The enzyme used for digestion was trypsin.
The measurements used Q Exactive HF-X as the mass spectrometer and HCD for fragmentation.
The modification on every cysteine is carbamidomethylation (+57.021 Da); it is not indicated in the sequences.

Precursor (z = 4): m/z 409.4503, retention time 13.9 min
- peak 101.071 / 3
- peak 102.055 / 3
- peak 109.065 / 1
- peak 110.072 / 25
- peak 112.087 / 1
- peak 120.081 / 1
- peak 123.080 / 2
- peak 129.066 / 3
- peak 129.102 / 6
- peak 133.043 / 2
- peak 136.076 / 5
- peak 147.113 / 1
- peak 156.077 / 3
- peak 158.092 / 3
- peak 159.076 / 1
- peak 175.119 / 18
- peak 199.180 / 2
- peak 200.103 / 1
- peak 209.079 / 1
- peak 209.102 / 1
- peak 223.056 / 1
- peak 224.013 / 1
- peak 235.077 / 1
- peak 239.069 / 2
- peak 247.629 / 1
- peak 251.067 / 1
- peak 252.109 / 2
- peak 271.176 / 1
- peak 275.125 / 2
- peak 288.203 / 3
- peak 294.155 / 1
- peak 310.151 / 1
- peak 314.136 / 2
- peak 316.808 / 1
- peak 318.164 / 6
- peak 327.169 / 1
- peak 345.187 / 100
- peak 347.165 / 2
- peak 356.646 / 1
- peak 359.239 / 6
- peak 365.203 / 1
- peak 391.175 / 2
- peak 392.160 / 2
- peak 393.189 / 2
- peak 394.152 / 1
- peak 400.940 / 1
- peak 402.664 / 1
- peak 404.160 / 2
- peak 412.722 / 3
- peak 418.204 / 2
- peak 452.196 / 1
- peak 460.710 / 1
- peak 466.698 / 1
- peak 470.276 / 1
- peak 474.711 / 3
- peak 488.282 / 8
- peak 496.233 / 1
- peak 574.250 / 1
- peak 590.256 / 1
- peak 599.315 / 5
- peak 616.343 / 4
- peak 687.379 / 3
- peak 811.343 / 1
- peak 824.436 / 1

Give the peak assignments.
y1 +R (175.119); y2 +L (288.203); y3 +A (359.239); y4 +E (488.282); y5 +Q (616.343); y6 +A (687.379); y7 +H (824.436); y7++ (412.722); b3 +CKD (404.160); b6++ +NHG (356.646); b8++ +VH (474.711); b8+++ (316.808); b10++ +AQ (574.250); y1-NH3 (158.092); y2-NH3 (271.176); y4-H2O (470.276); y5-NH3 (599.315); a1 (133.043); internal HGV (294.155); Imm-Q (101.071); Imm-E (102.055); Imm-H (110.072); Imm-R-NH3 (112.087)

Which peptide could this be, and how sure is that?
#1 CKDNHGVHAQEALR	firm

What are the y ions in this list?
y1, y2, y3, y4, y5, y6 and y7.

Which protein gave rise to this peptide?
Large ribosomal subunit protein uL16x (RPL10C, Q93W22), residues 140 to 153; number of other genes with the same peptide: 3.

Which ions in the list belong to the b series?
b3, b6, b8 and b10.

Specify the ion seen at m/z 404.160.
The ion b3 accounts for m/z 404.160: the first 3 residues (CKD), charge 1+.